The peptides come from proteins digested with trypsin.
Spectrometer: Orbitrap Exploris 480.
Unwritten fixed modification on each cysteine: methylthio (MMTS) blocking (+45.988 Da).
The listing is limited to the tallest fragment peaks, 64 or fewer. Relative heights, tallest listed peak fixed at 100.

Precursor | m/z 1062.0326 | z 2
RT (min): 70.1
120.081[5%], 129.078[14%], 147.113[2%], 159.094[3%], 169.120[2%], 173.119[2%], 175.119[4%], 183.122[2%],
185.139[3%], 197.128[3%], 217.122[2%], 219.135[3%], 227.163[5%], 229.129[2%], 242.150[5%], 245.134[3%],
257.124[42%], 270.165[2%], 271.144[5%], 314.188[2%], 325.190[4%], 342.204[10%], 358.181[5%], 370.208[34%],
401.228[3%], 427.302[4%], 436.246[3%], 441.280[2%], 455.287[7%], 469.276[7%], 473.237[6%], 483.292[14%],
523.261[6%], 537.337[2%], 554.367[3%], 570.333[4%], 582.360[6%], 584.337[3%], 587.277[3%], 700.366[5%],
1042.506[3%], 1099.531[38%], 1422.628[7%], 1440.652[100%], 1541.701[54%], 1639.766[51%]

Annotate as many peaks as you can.
  175.119 y_1
  523.261 y_4
  1042.506 y_8
  1099.531 y_9
  1440.652 y_12
  1541.701 y_13
  257.124 b_3
  370.208 b_4
  483.292 b_5
  582.360 b_6
  229.129 a_3
  554.367 a_6
  242.150 internal-QI
  120.081 immonium F
  159.094 immonium W

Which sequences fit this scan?
GAQIIVTPEDGIYGWSFNR (confidence 99%)

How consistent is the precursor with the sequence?
Compared with the calculated m/z (1062.0315), the error amounts to +1.1 ppm.

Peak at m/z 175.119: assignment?
m/z 175.119 is due to y_1, that is, the last residue (R), charge 1+.